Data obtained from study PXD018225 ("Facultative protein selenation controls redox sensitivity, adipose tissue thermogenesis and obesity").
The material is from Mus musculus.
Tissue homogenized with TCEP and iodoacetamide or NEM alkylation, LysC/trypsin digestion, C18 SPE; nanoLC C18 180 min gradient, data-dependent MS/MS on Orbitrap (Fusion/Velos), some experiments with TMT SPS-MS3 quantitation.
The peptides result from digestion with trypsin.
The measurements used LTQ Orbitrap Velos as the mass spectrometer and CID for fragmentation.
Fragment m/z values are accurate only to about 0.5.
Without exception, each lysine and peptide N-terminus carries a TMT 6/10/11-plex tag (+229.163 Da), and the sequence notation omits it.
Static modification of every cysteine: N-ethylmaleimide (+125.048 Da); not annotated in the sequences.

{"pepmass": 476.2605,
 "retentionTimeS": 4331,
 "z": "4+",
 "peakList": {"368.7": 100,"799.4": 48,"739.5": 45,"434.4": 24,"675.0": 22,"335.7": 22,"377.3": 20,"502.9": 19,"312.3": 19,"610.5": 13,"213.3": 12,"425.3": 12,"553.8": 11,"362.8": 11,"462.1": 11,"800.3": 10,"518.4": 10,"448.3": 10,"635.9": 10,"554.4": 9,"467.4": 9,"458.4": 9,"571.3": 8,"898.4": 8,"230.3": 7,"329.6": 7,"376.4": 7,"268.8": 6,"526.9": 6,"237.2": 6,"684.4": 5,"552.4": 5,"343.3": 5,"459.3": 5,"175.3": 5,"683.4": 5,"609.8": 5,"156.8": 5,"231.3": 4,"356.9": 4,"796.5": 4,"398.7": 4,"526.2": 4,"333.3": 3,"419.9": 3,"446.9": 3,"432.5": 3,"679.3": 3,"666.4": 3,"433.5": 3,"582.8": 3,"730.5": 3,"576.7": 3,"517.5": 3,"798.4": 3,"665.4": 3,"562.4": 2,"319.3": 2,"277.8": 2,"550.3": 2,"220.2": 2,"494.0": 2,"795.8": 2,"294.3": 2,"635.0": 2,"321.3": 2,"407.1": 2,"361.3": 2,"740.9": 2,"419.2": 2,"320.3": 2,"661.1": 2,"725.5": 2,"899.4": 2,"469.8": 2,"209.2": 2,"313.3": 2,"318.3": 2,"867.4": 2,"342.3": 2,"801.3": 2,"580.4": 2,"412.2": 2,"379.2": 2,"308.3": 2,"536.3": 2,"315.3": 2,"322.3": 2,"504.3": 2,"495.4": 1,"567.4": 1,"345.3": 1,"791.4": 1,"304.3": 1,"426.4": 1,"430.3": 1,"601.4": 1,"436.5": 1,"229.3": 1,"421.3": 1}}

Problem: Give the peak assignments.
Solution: 175.3 [y1], 312.3 [y2], 425.3 [y3], 213.3 [y3^2+], 554.4 [y4], 683.4 [y5], 796.5 [y6], 398.7 [y6^2+], 434.4 [y7^2+], 502.9 [y8^2+], 335.7 [y8^3+], 552.4 [y9^2+], 368.7 [y9^3+], 343.3 [b1], 571.3 [b2], 684.4 [b3], 799.4 [b4], 898.4 [b5], 518.4 [b6^2+], 553.8 [b7^2+], 610.5 [b8^2+], 675.0 [b9^2+], 739.5 [b10^2+], 426.4 [y3 isotope], 800.3 [b4 isotope], 899.4 [b5 isotope]

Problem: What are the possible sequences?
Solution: LCLDVHALEELHR (prob. 99%)

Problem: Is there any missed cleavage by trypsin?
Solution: No.

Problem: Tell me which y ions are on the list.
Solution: y1, y2, y3, y4, y5, y6, y7, y8 and y9.

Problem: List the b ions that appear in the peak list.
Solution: b1, b2, b3, b4, b5, b6, b7, b8, b9 and b10.